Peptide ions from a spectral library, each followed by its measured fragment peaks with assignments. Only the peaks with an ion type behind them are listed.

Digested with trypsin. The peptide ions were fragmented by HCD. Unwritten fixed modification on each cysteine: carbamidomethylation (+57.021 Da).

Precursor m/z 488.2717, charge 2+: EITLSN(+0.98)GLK
{519.278, 100} "y5"
{215.139, 84} "a2"
{733.409, 64} "y7"
{632.360, 33} "y6"
{432.245, 33} "y4"
{317.218, 31} "y3"
{326.171, 21} "b3-18"
{147.113, 17} "y1"
{243.134, 10} "b2"
{501.269, 10} "y5-18"
{225.123, 9} "b2-18"
{260.087, 7} "internal SN(+0.98)G"
{260.198, 7} "y2"
{715.404, 3} "y7-18"
{614.346, 3} "y6-18"
{201.123, 3} "internal LS"
{358.206, 3} "y7-18^2"
{373.172, 3} "internal LSN(+0.98)G"
{173.129, 3} "internal LS-28"
{302.171, 3} "internal TLS"
{414.234, 2} "y4-18"
{344.183, 2} "b3"
Certainty: confident, 99%